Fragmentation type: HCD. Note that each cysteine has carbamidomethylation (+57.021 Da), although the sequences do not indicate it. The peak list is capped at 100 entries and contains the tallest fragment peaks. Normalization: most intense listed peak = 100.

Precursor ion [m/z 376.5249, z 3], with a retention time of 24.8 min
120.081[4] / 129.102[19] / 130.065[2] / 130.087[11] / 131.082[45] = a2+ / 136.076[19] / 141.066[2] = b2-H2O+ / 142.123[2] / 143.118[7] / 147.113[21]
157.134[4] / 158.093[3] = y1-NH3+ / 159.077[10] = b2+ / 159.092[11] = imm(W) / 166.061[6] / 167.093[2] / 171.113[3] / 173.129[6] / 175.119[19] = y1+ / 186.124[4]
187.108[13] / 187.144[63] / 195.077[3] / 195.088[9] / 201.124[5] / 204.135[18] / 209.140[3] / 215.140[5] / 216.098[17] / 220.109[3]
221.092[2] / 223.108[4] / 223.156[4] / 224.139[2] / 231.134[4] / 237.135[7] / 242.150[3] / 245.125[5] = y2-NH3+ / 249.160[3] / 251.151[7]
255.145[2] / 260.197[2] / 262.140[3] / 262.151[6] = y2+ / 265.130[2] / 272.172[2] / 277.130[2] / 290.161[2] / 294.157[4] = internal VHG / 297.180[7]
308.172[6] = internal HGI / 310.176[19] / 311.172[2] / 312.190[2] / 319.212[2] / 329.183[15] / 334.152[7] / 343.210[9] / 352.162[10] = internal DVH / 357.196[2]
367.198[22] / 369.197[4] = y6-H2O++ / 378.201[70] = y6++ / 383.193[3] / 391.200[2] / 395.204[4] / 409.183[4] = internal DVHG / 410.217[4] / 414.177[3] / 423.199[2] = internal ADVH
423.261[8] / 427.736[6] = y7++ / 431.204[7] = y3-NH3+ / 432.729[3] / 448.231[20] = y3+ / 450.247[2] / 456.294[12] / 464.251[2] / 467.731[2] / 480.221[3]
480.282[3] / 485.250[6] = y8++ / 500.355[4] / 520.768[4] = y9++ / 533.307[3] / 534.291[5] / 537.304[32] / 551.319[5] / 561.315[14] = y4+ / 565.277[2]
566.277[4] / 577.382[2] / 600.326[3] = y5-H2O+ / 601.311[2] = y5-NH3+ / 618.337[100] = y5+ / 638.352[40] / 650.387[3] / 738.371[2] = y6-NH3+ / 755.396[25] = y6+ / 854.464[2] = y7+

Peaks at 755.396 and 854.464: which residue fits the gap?
The step is 99.068; valine (V) has residue mass 99.068 and matches it.

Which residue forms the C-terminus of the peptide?
Arginine, written R.

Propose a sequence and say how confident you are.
{"SADVHGIWSR": "near certain"}

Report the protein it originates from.
Ubiquitin-like modifier-activating enzyme 6 (UBA6, A0AVT1), residues 185 to 194.

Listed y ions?
y1, y2, y3, y4, y5, y6, y7, y8 and y9.

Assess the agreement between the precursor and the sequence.
The theoretical value, m/z 376.5246, yields a relative error of +0.8 ppm.

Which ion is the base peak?
Peak m/z 618.337 -> y5+: the last 5 residues (GIWSR), charge 1+.